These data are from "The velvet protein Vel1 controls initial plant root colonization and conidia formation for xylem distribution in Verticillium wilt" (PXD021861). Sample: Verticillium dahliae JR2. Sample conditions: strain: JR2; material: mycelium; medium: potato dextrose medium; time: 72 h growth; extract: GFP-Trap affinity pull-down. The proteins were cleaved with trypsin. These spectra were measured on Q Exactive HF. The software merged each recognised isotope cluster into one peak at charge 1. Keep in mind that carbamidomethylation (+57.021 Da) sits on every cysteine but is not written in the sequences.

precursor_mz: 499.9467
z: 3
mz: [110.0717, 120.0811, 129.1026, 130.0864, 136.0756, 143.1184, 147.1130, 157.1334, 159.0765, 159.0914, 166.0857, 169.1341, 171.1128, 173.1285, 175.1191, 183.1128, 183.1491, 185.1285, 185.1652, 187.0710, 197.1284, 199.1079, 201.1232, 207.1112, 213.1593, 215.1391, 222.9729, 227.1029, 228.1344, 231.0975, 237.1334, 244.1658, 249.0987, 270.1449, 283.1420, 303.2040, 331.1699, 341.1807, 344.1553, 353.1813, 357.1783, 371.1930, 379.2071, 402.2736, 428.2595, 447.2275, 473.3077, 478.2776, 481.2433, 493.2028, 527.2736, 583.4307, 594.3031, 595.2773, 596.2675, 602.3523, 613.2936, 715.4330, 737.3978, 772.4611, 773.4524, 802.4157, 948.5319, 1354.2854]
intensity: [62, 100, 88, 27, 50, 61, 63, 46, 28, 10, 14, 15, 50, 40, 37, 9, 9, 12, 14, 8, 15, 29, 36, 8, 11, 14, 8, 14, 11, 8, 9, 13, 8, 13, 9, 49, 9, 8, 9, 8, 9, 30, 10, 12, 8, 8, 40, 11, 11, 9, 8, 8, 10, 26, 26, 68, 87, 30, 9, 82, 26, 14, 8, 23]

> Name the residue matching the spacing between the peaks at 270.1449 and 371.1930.
The step is 101.0481; threonine (T) has residue mass 101.0477 and matches it.

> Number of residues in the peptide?
Its length is 15 residues.

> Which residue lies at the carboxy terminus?
Lysine (K).

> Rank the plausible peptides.
1) TPATQNIGLEAVGVK: 99%

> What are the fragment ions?
147.1130 → y1
303.2040 → y3
402.2736 → y4
473.3077 → y5
602.3523 → y6
715.4330 → y7
772.4611 → y8
199.1079 → b2
270.1449 → b3
371.1930 → b4
613.2936 → b6
129.1026 → y1-H2O
130.0864 → y1-NH3
353.1813 → b4-H2O
481.2433 → b5-H2O
595.2773 → b6-H2O
596.2675 → b6-NH3
171.1128 → a2
228.1344 → int(NI)
344.1553 → int(TQN)
357.1783 → int(EAVG)